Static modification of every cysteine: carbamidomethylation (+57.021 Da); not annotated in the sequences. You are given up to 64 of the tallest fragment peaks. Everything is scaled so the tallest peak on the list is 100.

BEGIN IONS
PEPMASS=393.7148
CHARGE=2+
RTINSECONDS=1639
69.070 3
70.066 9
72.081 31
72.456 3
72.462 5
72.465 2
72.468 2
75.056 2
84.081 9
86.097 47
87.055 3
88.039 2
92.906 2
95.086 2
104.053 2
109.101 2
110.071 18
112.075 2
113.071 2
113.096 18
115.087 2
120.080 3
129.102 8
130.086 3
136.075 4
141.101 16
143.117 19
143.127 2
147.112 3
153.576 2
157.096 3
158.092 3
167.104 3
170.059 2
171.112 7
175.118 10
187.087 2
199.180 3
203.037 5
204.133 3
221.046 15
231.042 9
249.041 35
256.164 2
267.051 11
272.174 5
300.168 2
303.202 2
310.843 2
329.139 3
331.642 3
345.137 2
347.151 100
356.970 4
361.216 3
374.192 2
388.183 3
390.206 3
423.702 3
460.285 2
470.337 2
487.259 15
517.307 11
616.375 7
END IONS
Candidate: LWPSGAR - 80%
Measured neutral mass: 785.415 Da
Ions assigned:
* 86.10 = immonium L/I
* 487.26 = y5
* 175.12 = y1
* 70.07 = immonium P
* 272.17 = a2
* 390.21 = y4
* 158.09 = y1-NH3
* 300.17 = b2

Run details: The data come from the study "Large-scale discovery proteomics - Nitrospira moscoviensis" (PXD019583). Biological source: Nitrospira moscoviensis. For digestion, trypsin was used. Acquisition instrument: Q Exactive.